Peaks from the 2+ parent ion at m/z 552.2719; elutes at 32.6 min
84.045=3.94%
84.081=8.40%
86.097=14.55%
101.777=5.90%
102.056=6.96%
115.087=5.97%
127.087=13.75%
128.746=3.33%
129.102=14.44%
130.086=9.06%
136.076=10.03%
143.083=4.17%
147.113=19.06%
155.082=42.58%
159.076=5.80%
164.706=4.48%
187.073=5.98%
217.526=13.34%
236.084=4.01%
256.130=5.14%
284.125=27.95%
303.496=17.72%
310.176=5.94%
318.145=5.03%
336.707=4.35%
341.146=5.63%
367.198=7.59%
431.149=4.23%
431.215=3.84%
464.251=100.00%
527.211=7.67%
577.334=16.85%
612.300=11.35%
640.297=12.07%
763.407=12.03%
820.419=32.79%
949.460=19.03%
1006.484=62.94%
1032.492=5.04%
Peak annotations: 147.113 -> y1; 310.176 -> y2; 367.198 -> y3; 464.251 -> y4; 577.334 -> y5; 763.407 -> y7; 820.419 -> y8; 949.460 -> y9; 1006.484 -> y10; 155.082 -> b2; 284.125 -> b3; 341.146 -> b4; 527.211 -> b6; 640.297 -> b7; 129.102 -> y1-H2O; 130.086 -> y1-NH3; 127.087 -> a2; 256.130 -> a3; 612.300 -> a7; 159.076 -> internal GE-CO; 187.073 -> internal GE; 318.145 -> internal PGY; 84.045 -> Imm-E-H2O; 84.081 -> Imm-K-NH3; 86.097 -> Imm-L/I; 102.056 -> Imm-E; 136.076 -> Imm-Y
Candidate peptides:
1. PGEGGELPGYK (confidence 0.99)
PTMs: none
Chemical formula: C49H74N12O17
Precursor mass error: -0.2 ppm
From protein: Glutamate synthase [NADH] (Glts, M9NFH8)
Protein positions: 1039-1049
Species: Drosophila melanogaster
Residues whose order the peaks leave open: G5-E6

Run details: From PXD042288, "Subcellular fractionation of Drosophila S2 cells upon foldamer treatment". Sample: Drosophila melanogaster. Conditions of this sample: material: cultured cells; medium: Schneider's Drosophila medium; time: 48 h. Enzymatic digestion was performed using trypsin. Tandem mass spectra were obtained on Q Exactive HF by means of HCD fragmentation.